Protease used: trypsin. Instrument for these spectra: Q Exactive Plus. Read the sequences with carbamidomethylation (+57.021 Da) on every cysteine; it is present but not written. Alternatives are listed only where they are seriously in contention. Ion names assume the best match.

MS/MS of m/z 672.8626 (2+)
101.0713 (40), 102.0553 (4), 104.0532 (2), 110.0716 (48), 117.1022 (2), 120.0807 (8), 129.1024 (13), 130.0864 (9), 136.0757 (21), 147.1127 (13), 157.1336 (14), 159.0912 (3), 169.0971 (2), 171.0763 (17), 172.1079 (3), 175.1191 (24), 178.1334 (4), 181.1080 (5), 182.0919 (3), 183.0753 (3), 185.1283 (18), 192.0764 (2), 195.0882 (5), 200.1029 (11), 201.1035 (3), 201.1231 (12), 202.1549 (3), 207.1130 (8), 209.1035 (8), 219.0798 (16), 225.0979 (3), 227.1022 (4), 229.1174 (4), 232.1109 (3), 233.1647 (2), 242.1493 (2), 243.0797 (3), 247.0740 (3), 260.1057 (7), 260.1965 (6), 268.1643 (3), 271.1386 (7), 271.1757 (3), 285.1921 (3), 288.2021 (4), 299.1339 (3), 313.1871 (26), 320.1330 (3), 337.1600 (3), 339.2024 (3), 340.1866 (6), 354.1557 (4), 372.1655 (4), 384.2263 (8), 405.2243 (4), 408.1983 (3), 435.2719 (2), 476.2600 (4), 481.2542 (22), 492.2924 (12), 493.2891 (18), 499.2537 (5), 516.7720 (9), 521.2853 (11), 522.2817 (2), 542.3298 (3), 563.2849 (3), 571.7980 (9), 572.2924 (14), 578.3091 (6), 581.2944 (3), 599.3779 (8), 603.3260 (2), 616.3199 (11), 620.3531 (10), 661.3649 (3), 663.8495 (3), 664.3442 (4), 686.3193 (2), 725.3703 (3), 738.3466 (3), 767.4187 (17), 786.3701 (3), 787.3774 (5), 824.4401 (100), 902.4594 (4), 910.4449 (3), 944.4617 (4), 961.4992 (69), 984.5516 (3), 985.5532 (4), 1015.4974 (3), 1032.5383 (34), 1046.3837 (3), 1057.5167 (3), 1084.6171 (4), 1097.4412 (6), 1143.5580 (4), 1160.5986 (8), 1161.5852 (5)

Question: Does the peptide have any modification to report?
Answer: None to report.

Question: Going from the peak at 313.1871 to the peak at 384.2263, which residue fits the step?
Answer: The match is alanine (A): gap 71.0392, residue mass 71.0371.

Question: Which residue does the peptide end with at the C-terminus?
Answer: R, that is, arginine.

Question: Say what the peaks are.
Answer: 101.0713 = immonium Q | 110.0716 = immonium H | 120.0807 = immonium F | 157.1336 = a2 | 172.1079 = internal-AQ-28 | 175.1191 = y1 | 181.1080 = internal-AH-28 | 185.1283 = b2 | 195.0882 = internal-HG | 200.1029 = internal-AQ | 209.1035 = internal-AH | 271.1386 = internal-AQA | 271.1757 = y2-17 | 285.1921 = a3 | 288.2021 = y2 | 313.1871 = b3 | 337.1600 = internal-QAH | 384.2263 = b4 | 408.1983 = internal-AQAH | 435.2719 = y3 | 481.2542 = y8^2+ | 492.2924 = y4 | 493.2891 = a5 | 516.7720 = y9^2+ | 521.2853 = b5 | 572.2924 = y10-17^2+ | 578.3091 = b6 | 603.3260 = y5-17 | 616.3199 = y11^2+ | 620.3531 = y5 | 664.3442 = prec-17^2+ | 725.3703 = b7 | 767.4187 = y6 | 824.4401 = y7 | 910.4449 = b9 | 961.4992 = y8 | 1032.5383 = y9 | 1057.5167 = b10 | 1160.5986 = y10

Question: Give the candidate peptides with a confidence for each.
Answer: LAQAHGFQGFLR
Conf.: 99%
Other contenders: -

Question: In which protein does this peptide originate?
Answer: Spectrin beta chain (Sptbn2, Q68FG2), residues 1168 to 1179.

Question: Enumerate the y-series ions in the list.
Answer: y1, y2, y3, y4, y5, y6, y7, y8, y9, y10 and y11.

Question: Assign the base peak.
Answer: The ion y7 accounts for m/z 824.4401: the last 7 residues (GFQGFLR), charge 1+.